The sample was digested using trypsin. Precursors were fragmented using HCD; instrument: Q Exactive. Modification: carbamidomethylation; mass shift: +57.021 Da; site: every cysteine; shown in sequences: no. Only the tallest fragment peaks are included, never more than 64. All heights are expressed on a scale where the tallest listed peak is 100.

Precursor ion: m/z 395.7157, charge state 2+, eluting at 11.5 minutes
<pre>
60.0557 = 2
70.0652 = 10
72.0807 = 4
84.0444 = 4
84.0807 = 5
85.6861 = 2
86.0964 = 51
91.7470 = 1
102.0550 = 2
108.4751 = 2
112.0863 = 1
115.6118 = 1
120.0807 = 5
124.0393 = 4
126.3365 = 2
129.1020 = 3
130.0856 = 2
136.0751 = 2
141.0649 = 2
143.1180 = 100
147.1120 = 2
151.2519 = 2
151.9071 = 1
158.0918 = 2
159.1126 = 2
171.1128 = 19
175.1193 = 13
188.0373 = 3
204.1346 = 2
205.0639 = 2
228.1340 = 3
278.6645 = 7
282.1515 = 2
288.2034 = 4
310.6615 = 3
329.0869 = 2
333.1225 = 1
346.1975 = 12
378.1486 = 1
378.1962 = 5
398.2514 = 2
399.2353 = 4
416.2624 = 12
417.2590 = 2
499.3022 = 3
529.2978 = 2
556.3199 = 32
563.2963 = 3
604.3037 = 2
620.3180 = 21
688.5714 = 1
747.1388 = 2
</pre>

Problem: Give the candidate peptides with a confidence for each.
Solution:
1. GLGM[Oxidation]QIR - 0.99

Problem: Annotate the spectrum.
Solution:
| m/z | ion |
|---|---|
| 84.04 | imm(Q-NH3) |
| 86.10 | imm(L/I) |
| 112.09 | imm(R-NH3) |
| 143.12 | a(2) |
| 158.09 | y(1)-NH3 |
| 171.11 | b(2) |
| 175.12 | y(1) |
| 205.06 | internal GM[Oxidation] |
| 228.13 | b(3) |
| 278.66 | y(5)-CH4SO^2 |
| 282.15 | y(4)^2 |
| 288.20 | y(2) |
| 310.66 | y(5)^2 |
| 333.12 | internal GM[Oxidation]Q |
| 398.25 | y(3)-H2O |
| 399.24 | y(3)-NH3 |
| 416.26 | y(3) |
| 499.30 | y(4)-CH4SO |
| 556.32 | y(5)-CH4SO |
| 563.30 | y(4) |
| 620.32 | y(5) |

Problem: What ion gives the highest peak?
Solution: m/z 143.1180 is identified as a(2), representing the first 2 residues (GL), charge 1+, minus CO.

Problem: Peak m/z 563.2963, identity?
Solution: The m/z 563.2963 peak is y(4), meaning the last 4 residues (MQIR), charge 1+.